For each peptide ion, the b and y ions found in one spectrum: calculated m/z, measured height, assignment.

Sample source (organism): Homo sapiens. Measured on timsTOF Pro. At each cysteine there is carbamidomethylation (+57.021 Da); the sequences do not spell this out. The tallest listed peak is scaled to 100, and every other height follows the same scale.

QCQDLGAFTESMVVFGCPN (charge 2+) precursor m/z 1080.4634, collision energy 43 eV
230.114 80 y2
289.096 61 b2
390.144 89 y3
447.166 49 y4
594.234 96 y5
645.266 47 b5
693.302 100 y6
702.288 46 b6
773.325 45 b7
792.371 87 y7
920.393 76 b8
1010.443 54 y9
1021.441 79 b9
1139.486 57 y10
1150.483 33 b10
1237.515 21 b11
1368.556 29 b12
1467.624 38 b13
1566.693 18 b14

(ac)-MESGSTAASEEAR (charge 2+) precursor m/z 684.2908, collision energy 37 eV
246.156 18 y2
303.101 17 b2
375.199 24 y3
390.133 27 b3
447.154 5 b4
504.241 12 y4
534.186 10 b5
591.273 28 y5
662.310 88 y6
733.348 72 y7
834.395 100 y8
921.427 37 y9
978.449 51 y10
1065.481 15 y11
1194.523 17 y12

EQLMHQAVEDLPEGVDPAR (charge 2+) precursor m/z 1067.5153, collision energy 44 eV
343.209 89 y3
371.193 82 b3
502.233 66 b4
767.350 77 b6
838.388 89 b7
840.421 92 y8
953.505 70 y9
1066.499 76 b9
1068.532 58 y10
1296.643 100 y12

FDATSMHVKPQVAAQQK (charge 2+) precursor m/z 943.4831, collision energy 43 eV
474.267 100 y4
545.304 43 y5
653.260 69 b6
790.319 64 b7
869.484 74 y8
889.387 58 b8
997.579 13 y9
1017.482 49 b9

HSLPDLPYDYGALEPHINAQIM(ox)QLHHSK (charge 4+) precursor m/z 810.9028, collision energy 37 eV
338.182 36 b3
371.204 55 y3
380.703 79 b7(2+)
508.263 100 y4
519.748 51 b9(2+)
550.262 42 b5
601.280 48 b10(2+)
629.791 54 b11(2+)
663.346 84 b6
749.405 34 y6
834.899 42 b15(2+)
835.433 49 y14(2+)
896.441 17 y7
923.462 38 b8
956.497 39 y16(2+)
992.015 49 y17(2+)
1020.526 44 y18(2+)
1038.489 19 b9
1102.057 58 y19(2+)
1159.571 68 y20(2+)
1208.620 13 y10
1241.103 37 y21(2+)
1258.574 41 b11
1289.629 26 y22(2+)

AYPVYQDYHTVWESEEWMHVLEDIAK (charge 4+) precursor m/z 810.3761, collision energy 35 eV
332.160 62 b3
446.261 100 y4
462.761 94 y8(2+)
569.254 16 b9(2+)
685.842 56 y11(2+)
688.388 32 y6
787.456 47 y7
870.389 15 b14(2+)
924.515 46 y8
951.441 99 y15(2+)
1000.975 69 y16(2+)
1051.499 46 y17(2+)
1055.555 16 y9
1370.677 65 y11
1404.634 73 y22(2+)

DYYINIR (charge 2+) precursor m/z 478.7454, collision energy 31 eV
279.098 54 b2
402.246 23 y3
515.330 38 y4
555.245 12 b4
678.393 100 y5

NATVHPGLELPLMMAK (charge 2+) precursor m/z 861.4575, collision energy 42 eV
349.190 29 y3
480.231 26 y4
523.262 100 b5
690.368 32 y6
790.421 39 b8
803.452 27 y7
919.463 46 b9
1032.547 24 b10
1199.653 45 y11
1242.684 22 b12
1336.712 12 y12
1373.725 40 b13

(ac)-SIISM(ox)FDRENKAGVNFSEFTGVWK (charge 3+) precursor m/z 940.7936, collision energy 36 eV
477.240 32 y8(2+)
590.285 31 b5
626.287 20 b10(2+)
737.354 32 b6
737.398 34 y6
785.407 48 y14(2+)
1042.491 82 b18(2+)
1042.513 100 y18(2+)
1100.541 48 y9
1337.634 16 b23(2+)

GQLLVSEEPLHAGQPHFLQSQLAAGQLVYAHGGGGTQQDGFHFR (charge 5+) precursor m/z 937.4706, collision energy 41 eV
299.171 68 b3
332.172 67 y5(2+)
412.255 26 b4
511.324 41 b5
517.744 72 y8(2+)
663.336 20 y5
682.311 59 y13(2+)
778.363 41 y6
867.890 39 y16(2+)
906.422 49 y7
917.424 88 y17(2+)
953.494 66 b9
973.966 79 y18(2+)
1066.506 39 y20(2+)
1137.544 100 y22(2+)
1149.087 77 b21(2+)
1203.637 33 b11

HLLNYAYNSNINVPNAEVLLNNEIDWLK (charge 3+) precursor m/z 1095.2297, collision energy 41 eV
561.303 100 y4
641.341 48 b5
709.347 69 b12(2+)
712.378 45 b6
758.881 74 b13(2+)
875.441 62 b7
884.467 84 y15(2+)
1031.516 9 y8
1127.087 58 b20(2+)
1144.600 58 y9
1257.684 10 y10
1417.686 58 b12
1516.754 55 b13

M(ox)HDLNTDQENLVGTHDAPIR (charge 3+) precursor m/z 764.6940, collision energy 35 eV
285.102 62 b2
354.693 55 y6(2+)
385.256 35 y3
400.129 35 b3
405.217 61 y7(2+)
433.728 39 y8(2+)
483.262 44 y9(2+)
486.198 15 b8(2+)
513.213 44 b4
550.719 60 b9(2+)
571.320 54 y5
607.741 75 b10(2+)
627.255 13 b5
664.283 46 b11(2+)
708.379 41 y6
725.376 48 y13(2+)
728.303 51 b6
782.889 64 y14(2+)
792.852 30 b14(2+)
809.426 14 y7
843.330 81 b7
866.448 100 y8
890.435 46 y16(2+)
918.894 55 b16(2+)
965.516 75 y9
971.389 34 b8
1004.490 47 y18(2+)
1059.481 30 b19(2+)
1078.600 81 y10
1100.431 48 b9
1192.643 50 y11
1214.474 35 b10
1321.686 35 y12
1327.558 54 b11
1483.648 39 b13

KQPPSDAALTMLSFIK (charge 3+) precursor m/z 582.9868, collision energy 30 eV
369.715 100 y6(2+)
407.265 68 y3
494.297 80 y4
607.381 41 y5
653.325 55 b6
697.373 85 y13(2+)
724.362 65 b7
738.422 38 y6
795.400 62 b8
839.470 72 y7
908.484 51 b9
952.554 55 y8
1023.591 30 y9
1094.628 8 y10